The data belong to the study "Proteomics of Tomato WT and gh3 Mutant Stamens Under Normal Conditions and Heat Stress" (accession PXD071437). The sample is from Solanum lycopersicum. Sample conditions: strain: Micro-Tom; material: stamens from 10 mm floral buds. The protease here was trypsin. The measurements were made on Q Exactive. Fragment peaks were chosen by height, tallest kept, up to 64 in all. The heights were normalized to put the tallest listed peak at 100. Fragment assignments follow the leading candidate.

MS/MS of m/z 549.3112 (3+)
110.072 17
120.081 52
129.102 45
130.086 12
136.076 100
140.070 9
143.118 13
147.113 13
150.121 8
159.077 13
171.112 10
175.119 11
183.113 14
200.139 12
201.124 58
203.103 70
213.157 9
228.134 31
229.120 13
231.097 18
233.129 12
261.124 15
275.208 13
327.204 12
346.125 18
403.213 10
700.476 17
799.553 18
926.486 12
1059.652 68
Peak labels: 147.113: y1 +K, 275.208: y2 +K, 700.476: y6, 799.553: y7 +V, 1059.652: y9 +PY, 231.097: b2 +TE, 346.125: b3 +D, 129.102: y1-H2O, 130.086: y1-NH3, 203.103: a2, 200.139: int LN-CO, 201.124: int DL-CO, 228.134: int LN, 229.120: int DL, 233.129: int PY-CO, 261.124: int PY, 327.204: int VLN, 136.076: imm Y
First choice: TEDLQPYVLNVVKK
Assignment confidence: very high, 99%
Competing matches: none
Mods: none; Explained intensity: 75%; Bond coverage: 7 of 13; From protein: Aspartate aminotransferase (LOC101261642, A0A3Q7HNA9); Observed mass: 1644.912 Da; Residues the ladder does not order: T1-E2, L4-Q5, P6-Y7, L9-V12